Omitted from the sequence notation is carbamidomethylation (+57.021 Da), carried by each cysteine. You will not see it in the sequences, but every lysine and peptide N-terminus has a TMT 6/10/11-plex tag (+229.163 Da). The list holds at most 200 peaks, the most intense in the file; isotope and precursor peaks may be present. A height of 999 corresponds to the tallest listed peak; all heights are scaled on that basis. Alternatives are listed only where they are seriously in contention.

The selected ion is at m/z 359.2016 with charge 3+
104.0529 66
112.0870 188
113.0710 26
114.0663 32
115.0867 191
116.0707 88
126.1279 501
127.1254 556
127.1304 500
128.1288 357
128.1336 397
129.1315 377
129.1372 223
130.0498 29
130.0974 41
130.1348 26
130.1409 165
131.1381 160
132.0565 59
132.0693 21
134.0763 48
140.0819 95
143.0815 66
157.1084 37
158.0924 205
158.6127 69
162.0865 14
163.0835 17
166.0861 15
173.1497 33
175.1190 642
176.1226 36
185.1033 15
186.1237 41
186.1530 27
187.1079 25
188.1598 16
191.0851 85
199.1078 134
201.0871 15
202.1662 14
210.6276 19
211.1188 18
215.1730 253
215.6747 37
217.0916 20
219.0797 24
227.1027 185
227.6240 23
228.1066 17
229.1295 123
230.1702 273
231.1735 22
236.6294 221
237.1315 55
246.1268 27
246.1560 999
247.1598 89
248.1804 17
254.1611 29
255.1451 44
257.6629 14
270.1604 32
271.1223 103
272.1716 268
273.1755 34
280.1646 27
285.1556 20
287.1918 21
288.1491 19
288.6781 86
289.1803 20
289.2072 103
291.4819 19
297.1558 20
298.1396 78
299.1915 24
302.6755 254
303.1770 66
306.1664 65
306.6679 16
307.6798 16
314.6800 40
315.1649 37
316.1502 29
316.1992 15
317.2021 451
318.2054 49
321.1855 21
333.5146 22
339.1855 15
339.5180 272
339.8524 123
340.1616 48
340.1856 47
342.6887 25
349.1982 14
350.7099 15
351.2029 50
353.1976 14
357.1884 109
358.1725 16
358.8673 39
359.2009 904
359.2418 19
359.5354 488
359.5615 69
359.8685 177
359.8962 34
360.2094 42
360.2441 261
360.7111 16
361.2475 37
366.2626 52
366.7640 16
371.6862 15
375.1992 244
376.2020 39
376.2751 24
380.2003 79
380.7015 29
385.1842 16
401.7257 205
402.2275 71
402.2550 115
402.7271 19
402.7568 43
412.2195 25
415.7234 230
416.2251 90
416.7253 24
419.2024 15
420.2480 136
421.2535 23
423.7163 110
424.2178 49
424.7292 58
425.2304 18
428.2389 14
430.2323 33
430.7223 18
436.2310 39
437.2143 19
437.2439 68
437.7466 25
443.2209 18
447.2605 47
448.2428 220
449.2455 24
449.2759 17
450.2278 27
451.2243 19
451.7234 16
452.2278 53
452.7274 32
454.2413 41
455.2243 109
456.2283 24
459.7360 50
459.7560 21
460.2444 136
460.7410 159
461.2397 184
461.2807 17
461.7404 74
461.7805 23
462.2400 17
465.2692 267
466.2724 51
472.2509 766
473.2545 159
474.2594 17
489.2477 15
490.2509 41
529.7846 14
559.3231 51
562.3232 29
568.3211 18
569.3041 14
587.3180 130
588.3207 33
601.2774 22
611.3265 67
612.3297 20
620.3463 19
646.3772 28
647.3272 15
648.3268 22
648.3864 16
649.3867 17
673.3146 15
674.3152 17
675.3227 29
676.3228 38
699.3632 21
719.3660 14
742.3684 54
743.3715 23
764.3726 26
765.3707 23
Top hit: SMRPEAR
Estimated confidence: 0.99
Theoretical neutral mass: 1074.5807 Da | Explained intensity: 66% | Backbone bonds with an ion: 6 of 6 | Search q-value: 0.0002 | Protein match: 60S ribosomal protein L24-like protein (CTHT_0014380, G0S1P9) | Position in protein: 139-145 | Neutral mass: 1074.583 Da | Order not fixed by the main ion series: none
Fragment annotation:
immonium M: 104.0529
immonium R-NH3: 112.0870
reporter: 126.1279
reporter: 127.1254
reporter: 127.1304
reporter: 128.1288
reporter: 128.1336
reporter: 129.1315
reporter: 129.1372
reporter: 130.1348
reporter: 130.1409
reporter: 131.1381
y_1-H2O: 157.1084
y_1-NH3: 158.0924
y_1: 175.1190
y_1 iso1: 176.1226
internal PE-CO: 199.1078
internal EA: 201.0871
internal PE: 227.1027
y_4-H2O 2+: 227.6240
internal PE iso1: 228.1066
y_2-NH3: 229.1295
tag ion: 230.1702
tag ion iso1: 231.1735
y_4 2+: 236.6294
y_4 2+ iso1: 237.1315
y_2: 246.1560
y_2 iso1: 247.1598
internal RP: 254.1611
internal MR: 288.1491
a_1: 289.2072
internal PEA: 298.1396
b_3 2+: 302.6755
b_3 2+ iso1: 303.1770
y_5-NH3 2+: 306.1664
y_5-NH3 2+ iso1: 306.6679
y_5 2+: 314.6800
b_1: 317.2021
b_1 iso1: 318.2054
b_4-NH3 2+: 342.6887
b_4 2+: 351.2029
parent-H2O 3+: 353.1976
y_3-H2O: 357.1884
parent 3+: 359.2009
parent 3+ iso1: 359.5354
parent 3+ iso2: 359.8685
y_6-NH3 2+: 371.6862
y_3: 375.1992
y_3 iso1: 376.2020
y_6 2+: 380.2003
y_6 2+ iso1: 380.7015
b_5 2+: 415.7234
b_5 2+ iso1: 416.2251
b_5 2+ iso2: 416.7253
a_2: 420.2480
a_2 iso1: 421.2535
b_2-H2O: 430.2323
b_2: 448.2428
b_2 iso1: 449.2455
y_4-H2O: 454.2413
y_4-NH3: 455.2243
y_4-NH3 iso1: 456.2283
y_4: 472.2509
y_4 iso1: 473.2545
y_4 iso2: 474.2594
b_3-NH3: 587.3180
b_3-NH3 iso1: 588.3207
y_5-NH3: 611.3265
y_5-NH3 iso1: 612.3297
y_6-NH3: 742.3684
y_6-NH3 iso1: 743.3715

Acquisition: The origin of the sample is Thermochaetoides thermophila. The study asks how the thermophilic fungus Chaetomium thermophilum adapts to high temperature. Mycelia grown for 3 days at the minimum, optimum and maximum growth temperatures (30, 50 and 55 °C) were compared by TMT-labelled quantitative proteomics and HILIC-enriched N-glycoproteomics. Sample details: strain: CGMCC 3.17990; material: mycelium; medium: CCM medium; time: 3 days growth; temperature: 30, 50 and 55 °C mixed in one TMT set; fraction: 9. Proteins were proteolysed with trypsin. Fragmentation by HCD; spectra measured on Q Exactive Plus.